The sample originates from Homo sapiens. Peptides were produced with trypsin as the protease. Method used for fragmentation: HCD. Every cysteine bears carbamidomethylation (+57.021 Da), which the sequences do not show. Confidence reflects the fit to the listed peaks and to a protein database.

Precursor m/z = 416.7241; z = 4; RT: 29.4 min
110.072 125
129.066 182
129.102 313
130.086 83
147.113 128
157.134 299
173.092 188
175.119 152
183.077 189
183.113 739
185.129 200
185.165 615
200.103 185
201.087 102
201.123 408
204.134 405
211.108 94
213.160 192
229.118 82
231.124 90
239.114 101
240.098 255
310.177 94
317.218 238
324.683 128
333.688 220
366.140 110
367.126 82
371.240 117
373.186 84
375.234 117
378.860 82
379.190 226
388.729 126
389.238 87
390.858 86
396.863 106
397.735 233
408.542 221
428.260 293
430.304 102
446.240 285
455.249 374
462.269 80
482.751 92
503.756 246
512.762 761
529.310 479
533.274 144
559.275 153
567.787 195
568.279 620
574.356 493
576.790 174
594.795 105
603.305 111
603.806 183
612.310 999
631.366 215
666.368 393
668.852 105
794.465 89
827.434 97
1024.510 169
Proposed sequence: EVVIAQN[Deamidated]DKHTGPVR, 0.98
Monoisotopic mass: 1662.8689 Da; Cleavages seen: 12 of 14; Protein: Protein transport protein Sec31A (SEC31A, O94979); Organism: Homo sapiens
Fragment ions: 612.310 = y11(2+), 512.762 = y9(2+), 185.165 = int(VI-28), 529.310 = y5, 201.123 = a2, 666.368 = y6, 455.249 = y8(2+), 157.134 = int(IA-28), 428.260 = y4, 446.240 = y12(3+), 503.756 = y9-18(2+), 397.735 = y7(2+), 408.542 = y11(3+), 333.688 = y6(2+), 185.129 = int(IA), 567.787 = y10-18(2+), 213.160 = int(VI), 200.103 = int(AQ), 576.790 = y10(2+), 1024.510 = y9, 175.119 = y1, 324.683 = y6-18(2+), 388.729 = y7-18(2+), 110.072 = imm H, 371.240 = y3, 603.305 = y11-18(2+), 668.852 = y12(2+), 239.114 = int(HT), 310.177 = b3-18, 211.108 = b2-18, 794.465 = y7, 229.118 = b2